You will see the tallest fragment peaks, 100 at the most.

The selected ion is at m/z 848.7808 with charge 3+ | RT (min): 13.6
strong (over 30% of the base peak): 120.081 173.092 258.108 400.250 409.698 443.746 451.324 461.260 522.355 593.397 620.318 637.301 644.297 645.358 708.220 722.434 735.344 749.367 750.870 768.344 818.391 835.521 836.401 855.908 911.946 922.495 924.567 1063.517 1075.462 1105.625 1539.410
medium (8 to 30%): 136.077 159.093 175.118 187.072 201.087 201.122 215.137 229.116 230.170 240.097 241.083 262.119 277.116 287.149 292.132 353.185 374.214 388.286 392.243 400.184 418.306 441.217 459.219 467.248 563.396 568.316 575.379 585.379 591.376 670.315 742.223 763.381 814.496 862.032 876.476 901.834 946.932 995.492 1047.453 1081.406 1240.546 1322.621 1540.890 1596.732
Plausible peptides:
- [TMTpro]-EADESLNFEEQILEAAK[TMTpro] [almost certain]
Mods: a TMTpro tag on the N-terminus and a TMTpro tag on K17
Molecular formula: C99[13C]14H180N22[15N]4O39
Mass error: -1.8 ppm
Intensity explained: 27%
Organism: Homo sapiens
Measured neutral mass: 2543.321 Da
Fragment assignments:
y1	451.32
y2	522.36
y3	593.40
y4	722.43
y5	835.52
b3	620.32
b4	749.37
b5	836.40
b7	1063.52
b11	1596.73
b5-H2O	818.39
b9-NH3	1322.62
F immonium	120.08

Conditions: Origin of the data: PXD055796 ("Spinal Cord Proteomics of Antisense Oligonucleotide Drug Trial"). Sample organism: Homo sapiens. Sample conditions: run type: fraction series; material: spinal cord tissue; extract: high-pH reversed-phase peptide fraction; fraction: 58. The proteins had been digested by trypsin. Spectra were acquired by HCD fragmentation; the instrument was Orbitrap Astral.